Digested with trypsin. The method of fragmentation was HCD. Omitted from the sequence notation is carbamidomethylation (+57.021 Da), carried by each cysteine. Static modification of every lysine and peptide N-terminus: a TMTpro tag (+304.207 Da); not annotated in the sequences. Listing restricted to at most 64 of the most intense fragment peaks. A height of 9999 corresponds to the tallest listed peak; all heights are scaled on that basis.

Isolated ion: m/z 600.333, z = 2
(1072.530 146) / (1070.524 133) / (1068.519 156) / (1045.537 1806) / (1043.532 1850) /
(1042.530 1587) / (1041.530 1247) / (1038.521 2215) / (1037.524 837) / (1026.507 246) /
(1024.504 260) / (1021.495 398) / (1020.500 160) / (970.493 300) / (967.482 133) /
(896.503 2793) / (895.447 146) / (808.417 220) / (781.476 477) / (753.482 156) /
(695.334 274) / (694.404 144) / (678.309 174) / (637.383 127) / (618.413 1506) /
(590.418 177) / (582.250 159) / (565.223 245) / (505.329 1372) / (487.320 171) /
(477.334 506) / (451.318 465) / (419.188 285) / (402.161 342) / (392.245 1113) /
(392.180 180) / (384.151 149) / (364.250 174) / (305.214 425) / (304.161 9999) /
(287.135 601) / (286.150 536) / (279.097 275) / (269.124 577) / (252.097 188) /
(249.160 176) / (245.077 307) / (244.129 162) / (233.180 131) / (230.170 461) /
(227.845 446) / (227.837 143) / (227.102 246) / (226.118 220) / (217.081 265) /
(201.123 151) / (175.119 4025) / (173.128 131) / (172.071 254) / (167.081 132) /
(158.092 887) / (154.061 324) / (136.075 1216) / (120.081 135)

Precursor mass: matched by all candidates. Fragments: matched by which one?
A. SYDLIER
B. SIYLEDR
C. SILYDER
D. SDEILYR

Option: C; peptide: SILYDER.

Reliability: confident
What each peak is: imm(Y) (136.075) | y(1)-NH3 (158.092) | y(1) (175.119) | internal-DE-CO (217.081) | internal-DE (245.077) | internal-YD (279.097) | y(2)-H2O (286.150) | y(2)-NH3 (287.135) | y(2) (304.161) | tag ion (305.214) | a(1) (364.250) | internal-LYD (392.180) | b(1) (392.245) | y(3)-NH3 (402.161) | y(3) (419.188) | a(2) (477.334) | b(2)-H2O (487.320) | b(2) (505.329) | y(4)-NH3 (565.223) | y(4) (582.250) | a(3) (590.418) | b(3) (618.413) | y(5)-NH3 (678.309) | y(5) (695.334) | a(4) (753.482) | b(4) (781.476) | y(6) (808.417) | b(5) (896.503)